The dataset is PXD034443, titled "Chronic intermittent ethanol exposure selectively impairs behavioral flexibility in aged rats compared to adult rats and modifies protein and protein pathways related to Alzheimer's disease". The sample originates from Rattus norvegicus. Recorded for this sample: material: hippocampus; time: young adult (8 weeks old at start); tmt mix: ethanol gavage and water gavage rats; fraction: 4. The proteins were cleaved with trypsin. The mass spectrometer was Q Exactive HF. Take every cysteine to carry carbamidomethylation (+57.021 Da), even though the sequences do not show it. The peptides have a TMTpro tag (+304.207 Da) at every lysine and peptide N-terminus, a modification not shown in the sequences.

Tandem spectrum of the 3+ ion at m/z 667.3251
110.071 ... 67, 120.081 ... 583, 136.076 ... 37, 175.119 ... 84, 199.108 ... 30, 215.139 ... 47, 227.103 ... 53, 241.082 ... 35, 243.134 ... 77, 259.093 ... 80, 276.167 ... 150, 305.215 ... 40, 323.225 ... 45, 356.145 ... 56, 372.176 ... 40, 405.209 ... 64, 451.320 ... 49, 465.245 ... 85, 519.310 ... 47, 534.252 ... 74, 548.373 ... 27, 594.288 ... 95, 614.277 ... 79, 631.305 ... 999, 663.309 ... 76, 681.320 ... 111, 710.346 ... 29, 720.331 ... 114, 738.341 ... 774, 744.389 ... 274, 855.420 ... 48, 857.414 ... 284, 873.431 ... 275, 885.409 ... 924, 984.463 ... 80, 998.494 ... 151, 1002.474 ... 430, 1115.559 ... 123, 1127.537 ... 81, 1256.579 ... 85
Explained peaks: 175.119 [y1 +R], 276.167 [y2 +T], 405.209 [y3 +E], 534.252 [y4 +E], 631.305 [y5 +P], 744.389 [y6 +L], 873.431 [y7 +E], 1002.474 [y8 +E], 1115.559 [y9 +I], 465.245 [b1 +C], 594.288 [b2 +E], 681.320 [b3 +S], 738.341 [b4 +G], 885.409 [b5 +F], 998.494 [b6 +I], 1127.537 [b7 +E], 1256.579 [b8 +E], 614.277 [y5-NH3], 855.420 [y7-H2O], 984.463 [y8-H2O], 663.309 [b3-H2O], 720.331 [b4-H2O], 710.346 [a4], 857.414 [a5], 199.108 [internal-PE-CO], 215.139 [internal-IE-CO], 227.103 [internal-PE], 241.082 [internal-EE-H2O], 243.134 [internal-IE], 259.093 [internal-EE], 356.145 [internal-PEE], 372.176 [internal-IEE], 120.081 [immonium F], 305.215 [whole tag]
Rank 1: CESGFIEELPEETR, confident
PTMs: only the fixed ones; Formula: C79[13C]7H135N19[15N]2O31S; Calculated monoisotopic mass: 1998.9529 Da; Mass error: +0.3 ppm; Bond coverage: 13 of 13; Protein match: RING-type E3 ubiquitin transferase (Rnf126, A0ABZ3NNE8); Position in protein: 32-45; Organism: Rattus norvegicus; Precursor neutral mass: 1998.953 Da; Order not fixed by the main ion series: none